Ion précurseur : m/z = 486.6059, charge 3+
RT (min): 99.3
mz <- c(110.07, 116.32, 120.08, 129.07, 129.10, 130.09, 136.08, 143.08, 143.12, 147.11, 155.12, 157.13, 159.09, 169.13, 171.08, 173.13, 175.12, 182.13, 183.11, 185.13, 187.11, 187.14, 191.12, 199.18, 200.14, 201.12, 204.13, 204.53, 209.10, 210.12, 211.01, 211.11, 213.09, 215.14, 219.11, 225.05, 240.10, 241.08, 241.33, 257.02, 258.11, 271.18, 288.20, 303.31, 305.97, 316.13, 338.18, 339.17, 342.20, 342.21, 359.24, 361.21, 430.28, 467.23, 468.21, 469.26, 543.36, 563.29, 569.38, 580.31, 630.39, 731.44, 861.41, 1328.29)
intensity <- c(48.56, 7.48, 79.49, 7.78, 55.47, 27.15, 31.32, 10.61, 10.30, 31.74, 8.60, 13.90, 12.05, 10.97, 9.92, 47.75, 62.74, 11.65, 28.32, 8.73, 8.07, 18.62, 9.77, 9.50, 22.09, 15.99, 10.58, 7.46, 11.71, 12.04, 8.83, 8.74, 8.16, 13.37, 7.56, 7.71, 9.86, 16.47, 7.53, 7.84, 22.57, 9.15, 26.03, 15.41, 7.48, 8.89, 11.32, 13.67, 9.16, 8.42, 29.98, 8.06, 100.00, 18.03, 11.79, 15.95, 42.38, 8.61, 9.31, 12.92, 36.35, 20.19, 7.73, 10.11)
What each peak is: 175.12 = y1 +R | 288.20 = y2 +L | 359.24 = y3 +A | 430.28 = y4 +A | 543.36 = y5 +L | 630.39 = y6 +S | 731.44 = y7 +T | 271.18 = y2-NH3 | 342.21 = y3-NH3 | 210.12 = b2-H2O | 211.11 = b2-NH3 | 338.18 = b3-H2O | 339.17 = b3-NH3 | 467.23 = b4-H2O | 468.21 = b4-NH3 | 580.31 = b5-H2O | 200.14 = a2
Candidate: QVQELETSLAALR
Estimated confidence: confident
Modified residues: none | Chemical formula: C62H108N18O22 | Calculated monoisotopic mass: 1456.7886 Da | Explained intensity: 37% | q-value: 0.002 | Taxon: Mus musculus | Residues whose order the peaks leave open: Q1-E6

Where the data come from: Source organism: Mus musculus. The sample: strain: C57BL/6J; material: isolated lung alveolar type 2 cells; genotype: Sftpc I73T knock-in (I73T/CreERT). Proteins were digested with trypsin. Instrument: Q Exactive HF, HCD.